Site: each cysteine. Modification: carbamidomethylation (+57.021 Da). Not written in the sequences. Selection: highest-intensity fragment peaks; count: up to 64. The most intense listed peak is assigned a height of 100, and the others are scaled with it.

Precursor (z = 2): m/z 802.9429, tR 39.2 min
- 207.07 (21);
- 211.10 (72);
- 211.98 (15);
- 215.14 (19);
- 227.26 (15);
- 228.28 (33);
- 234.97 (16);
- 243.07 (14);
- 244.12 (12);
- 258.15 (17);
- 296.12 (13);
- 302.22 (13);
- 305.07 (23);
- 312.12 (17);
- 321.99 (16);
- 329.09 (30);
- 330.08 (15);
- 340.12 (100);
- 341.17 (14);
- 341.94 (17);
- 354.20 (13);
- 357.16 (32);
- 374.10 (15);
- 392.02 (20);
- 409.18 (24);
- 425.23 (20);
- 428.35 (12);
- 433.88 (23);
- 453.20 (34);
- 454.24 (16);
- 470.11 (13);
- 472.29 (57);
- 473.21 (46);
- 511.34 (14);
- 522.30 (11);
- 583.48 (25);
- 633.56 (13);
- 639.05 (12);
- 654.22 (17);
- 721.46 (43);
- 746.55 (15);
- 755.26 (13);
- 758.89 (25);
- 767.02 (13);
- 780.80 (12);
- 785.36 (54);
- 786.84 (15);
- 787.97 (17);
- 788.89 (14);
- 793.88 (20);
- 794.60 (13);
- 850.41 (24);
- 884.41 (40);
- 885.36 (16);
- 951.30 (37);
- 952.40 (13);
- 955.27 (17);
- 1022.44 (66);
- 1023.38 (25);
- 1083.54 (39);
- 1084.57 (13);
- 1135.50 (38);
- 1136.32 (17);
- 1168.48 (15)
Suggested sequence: AREILATEAQLSFR
Match confidence: 0.99
Alternative assignments: none close
Chemical formula: C70H117N21O22; Bond coverage: 10 of 13; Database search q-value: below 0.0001; Source protein: Protein translocase subunit SecDF (secDF, O32047); Position in protein: 103-116; Species: Bacillus subtilis; Observed mass: 1603.871 Da; Order taken from the database: A1-R2, A9-Q10, F13-R14
Identified fragments: y2 (321.99) | y3 (409.18) | y4 (522.30) | y6 (721.46) | y7 (850.41) | y8 (951.30) | y9 (1022.44) | y10 (1135.50) | b2 (228.28) | b3 (357.16) | b4 (470.11) | b5 (583.48) | b6 (654.22) | b7 (755.26) | b8 (884.41) | b10 (1083.54) | y2-NH3 (305.07) | b2-NH3 (211.10) | b3-NH3 (340.12) | b4-NH3 (453.20) | a3 (329.09) | precursor-H2O++ (793.88) | b8 isotope (885.36) | y8 isotope (952.40) | y9 isotope (1023.38) | b10 isotope (1084.57) | y10 isotope (1136.32)

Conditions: Species of origin: Bacillus subtilis subsp. subtilis NCIB 3610 = ATCC 6051 = DSM 10. Sample details: strain: NCIB 3610; material: pellicle biofilm cells; time: 28 h. The protease here was trypsin. The fragments were produced by HCD. Fragment tolerance: 0.5 m/z.